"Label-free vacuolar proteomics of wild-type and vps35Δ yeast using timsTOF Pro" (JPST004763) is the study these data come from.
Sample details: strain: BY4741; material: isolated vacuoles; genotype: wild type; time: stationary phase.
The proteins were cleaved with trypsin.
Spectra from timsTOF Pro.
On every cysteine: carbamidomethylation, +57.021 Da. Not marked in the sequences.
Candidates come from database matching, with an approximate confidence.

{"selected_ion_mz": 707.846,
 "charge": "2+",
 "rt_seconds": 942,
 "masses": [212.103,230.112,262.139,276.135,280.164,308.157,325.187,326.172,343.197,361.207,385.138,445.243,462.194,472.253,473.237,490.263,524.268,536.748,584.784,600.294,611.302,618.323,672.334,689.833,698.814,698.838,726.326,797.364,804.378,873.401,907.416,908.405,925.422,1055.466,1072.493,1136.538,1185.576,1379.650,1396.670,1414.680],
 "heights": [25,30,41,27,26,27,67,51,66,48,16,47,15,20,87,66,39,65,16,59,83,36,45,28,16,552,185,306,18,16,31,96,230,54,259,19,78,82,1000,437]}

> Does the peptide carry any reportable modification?
No modification to report.

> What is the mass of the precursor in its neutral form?
Multiplying (m/z − 1.00728) by 2 gives a neutral mass of 1413.677 Da.

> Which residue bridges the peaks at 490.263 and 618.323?
Delta = 128.060; match: glutamine (Q) (residue mass 128.059).

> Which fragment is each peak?
698.838	parent-H2O++
1414.680	parent
797.364	y7
1072.493	y9
925.422	y8
726.326	y6
908.405	y8-NH3
473.237	b4-NH3
611.302	y5
1185.576	y10
325.187	b3-H2O
343.197	b3
490.263	b4
536.748	y9++
1055.466	y9-NH3
326.172	b3-NH3
361.207	y3
672.334	b6-NH3
262.139	y2
524.268	y4
618.323	b5
907.416	y8-H2O
230.112	b2
276.135	int. FQ
212.103	b2-H2O
472.253	b4-H2O
804.378	b7
584.784	y10-NH3++
873.401	b8-H2O
462.194	int. FQAD

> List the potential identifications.
QTLFQADSYVDK
Probability: 0.99

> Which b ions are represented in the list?
b2, b3, b4, b5 and b7.